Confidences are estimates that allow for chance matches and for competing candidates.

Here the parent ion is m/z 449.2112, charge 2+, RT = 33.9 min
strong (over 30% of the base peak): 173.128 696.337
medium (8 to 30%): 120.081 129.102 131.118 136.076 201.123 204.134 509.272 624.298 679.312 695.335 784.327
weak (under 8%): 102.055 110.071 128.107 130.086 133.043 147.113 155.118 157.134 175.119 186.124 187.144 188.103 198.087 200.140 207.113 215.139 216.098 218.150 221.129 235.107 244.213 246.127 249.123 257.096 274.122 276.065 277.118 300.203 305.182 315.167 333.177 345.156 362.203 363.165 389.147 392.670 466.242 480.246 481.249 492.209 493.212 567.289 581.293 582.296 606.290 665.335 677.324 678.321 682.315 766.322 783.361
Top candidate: LC[Carbamidomethyl]DFGSAK, 0.98
Monoisotopic mass: 896.4062 Da
Precursor error: +1.8 ppm
Bond coverage: 7 of 7
Measured neutral mass: 896.408 Da
Order taken from the database: none
Assigned peaks:
  147.113 y1
  218.150 y2
  305.182 y3
  362.203 y4
  509.272 y5
  624.298 y6
  784.327 y7
  392.670 y7++
  274.122 b2
  389.147 b3
  129.102 y1-H2O
  130.086 y1-NH3
  200.140 y2-H2O
  201.123 y2-NH3
  606.290 y6-H2O
  766.322 y7-H2O
  246.127 a2
  198.087 int(GSA-H2O)
  216.098 int(GSA)
  363.165 int(FGSA)
  120.081 imm F
  133.043 imm C(cam)
Likely co-fragmented peptide: SINTFEGK [z=2] - y2 204.134, b3 315.167, y3 333.177, y4 480.246, y5 581.293, y6 695.335

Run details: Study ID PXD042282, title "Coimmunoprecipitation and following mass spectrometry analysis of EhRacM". Organism: Entamoeba histolytica HM-1:IMSS. Conditions of this sample: strain: HM-1:IMSS; material: trophozoites; genotype: empty vector (pEhEx-HA mock); treatment: DSP crosslinking; medium: BIS medium; extract: anti-HA co-immunoprecipitation eluate. Protein digestion was performed with trypsin. Which instrument? Orbitrap Fusion Lumos.